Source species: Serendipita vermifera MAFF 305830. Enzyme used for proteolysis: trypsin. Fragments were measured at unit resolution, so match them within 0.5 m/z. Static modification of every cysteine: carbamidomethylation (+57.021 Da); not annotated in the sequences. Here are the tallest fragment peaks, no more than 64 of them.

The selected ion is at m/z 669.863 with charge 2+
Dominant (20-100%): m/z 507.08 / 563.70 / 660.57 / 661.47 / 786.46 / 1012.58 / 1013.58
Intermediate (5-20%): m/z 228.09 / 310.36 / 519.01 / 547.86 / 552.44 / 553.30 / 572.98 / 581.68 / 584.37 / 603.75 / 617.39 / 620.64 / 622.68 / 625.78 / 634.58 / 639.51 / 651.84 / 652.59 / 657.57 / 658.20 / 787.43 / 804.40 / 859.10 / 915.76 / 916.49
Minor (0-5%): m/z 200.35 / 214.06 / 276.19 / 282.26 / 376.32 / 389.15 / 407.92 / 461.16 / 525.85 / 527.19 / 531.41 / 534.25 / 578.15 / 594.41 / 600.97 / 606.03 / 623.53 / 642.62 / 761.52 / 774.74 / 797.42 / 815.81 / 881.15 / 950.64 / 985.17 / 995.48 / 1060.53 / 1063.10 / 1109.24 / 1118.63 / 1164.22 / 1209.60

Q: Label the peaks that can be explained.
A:
276.19 → y2
389.15 → y3
552.44 → y4
786.46 → y6
1012.58 → y8
507.08 → y8(2+)
563.70 → y9(2+)
214.06 → b2
553.30 → b5
950.64 → b8
534.25 → y4-H2O
995.48 → y8-NH3
660.57 → parent-H2O(2+)
1013.58 → y8 M+1

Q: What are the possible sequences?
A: VNLPEPHYLTR
Confidence in the match: high

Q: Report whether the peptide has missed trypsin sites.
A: No missed cleavages.